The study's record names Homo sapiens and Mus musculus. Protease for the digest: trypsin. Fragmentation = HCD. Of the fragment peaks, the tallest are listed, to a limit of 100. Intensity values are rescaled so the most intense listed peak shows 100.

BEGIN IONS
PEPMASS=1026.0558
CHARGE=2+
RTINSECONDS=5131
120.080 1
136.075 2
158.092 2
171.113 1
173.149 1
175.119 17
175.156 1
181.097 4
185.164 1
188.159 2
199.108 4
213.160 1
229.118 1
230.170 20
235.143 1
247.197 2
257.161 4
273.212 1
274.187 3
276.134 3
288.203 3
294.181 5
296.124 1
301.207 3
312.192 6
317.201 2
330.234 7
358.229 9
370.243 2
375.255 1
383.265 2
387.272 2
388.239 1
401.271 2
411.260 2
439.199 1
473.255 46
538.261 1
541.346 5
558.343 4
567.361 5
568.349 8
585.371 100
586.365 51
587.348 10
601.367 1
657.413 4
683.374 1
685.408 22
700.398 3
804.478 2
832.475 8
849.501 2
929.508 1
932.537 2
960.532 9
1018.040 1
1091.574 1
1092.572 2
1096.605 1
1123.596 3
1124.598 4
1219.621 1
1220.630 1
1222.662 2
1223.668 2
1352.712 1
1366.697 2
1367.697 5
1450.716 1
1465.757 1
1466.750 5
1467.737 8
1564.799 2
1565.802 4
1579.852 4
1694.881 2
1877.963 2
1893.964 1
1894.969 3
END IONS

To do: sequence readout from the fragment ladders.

The 2+ precursor ion, m/z 1026.0558, has neutral mass 2050.097 Da.

y ladder (C-terminus first), start = water + proton (19.018):
y1 175.119: +156.101 = R
y2 274.187: +99.068 = V
y3 387.272: +113.085 = L/I
y5 585.371: +198.099 = a gap that could be P + T
y6 700.398: +115.027 = D
y 1091.574: +391.176 = unidentified residues
y 1219.621: +128.047 = Q
y 1366.697: +147.076 = F
y 1465.757: +99.060 = V
Beyond the last y ion, up to the whole peptide (MH+): 585.35 = unidentified residues

Starting from a proton (1.007), the b series reads from the N-terminus:
b1 358.229: +357.222 = Q with the terminal +229.16
b2 473.255: +115.026 = D
b4 685.408: +212.153 = a gap that could be L/I + V
b5 832.475: +147.067 = F
b6 960.532: +128.057 = Q
b7 1123.596: +163.064 = Y
b8 1222.662: +99.066 = V

Between the cleavages of b 473.255 and y 1465.757, by the precursor mass: 113.10 = L/I
Between the cleavages of b 1222.662 and y 700.398, by the precursor mass: 129.05 = E

Sequence with mass gaps: [TMT6plex]-QDLVFQYVED[198.099 Da]LVR. L = Leu or Ile.

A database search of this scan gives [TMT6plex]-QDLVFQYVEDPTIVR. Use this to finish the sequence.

- PT: calculated 198.100, observed 198.099
Its calculated mass is 2050.094 Da, and the precursor gives 2050.097.

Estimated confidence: 99%
Annotated peaks:
Imm-F: 120.08
Imm-Y: 136.08
y1-NH3: 158.09
int(PT-CO): 171.11
y1: 175.12
int(PT-H2O): 181.10
int(LV-CO): 185.16
int(PT): 199.11
int(LV): 213.16
int(DL): 229.12
cleaved tag: 230.17
y2-NH3: 257.16
y2: 274.19
int(FQ): 276.13
int(PTI-H2O): 294.18
int(PTI): 312.19
a1: 330.23
b1: 358.23
y3-NH3: 370.24
y3: 387.27
int(PTIV): 411.26
int(FQY): 439.20
b2: 473.26
int(VFQY): 538.26
a3: 558.34
y5-H2O: 567.36
y5-NH3: 568.35
y5: 585.37
a4: 657.41
y6-NH3: 683.37
b4: 685.41
y6: 700.40
a5: 804.48
b5: 832.48
a6: 932.54
b6: 960.53
y9: 1091.57
b7: 1123.60
b7 M+1: 1124.60
y10: 1219.62
y10 M+1: 1220.63
b8: 1222.66
b8 M+1: 1223.67
y11: 1366.70
y12: 1465.76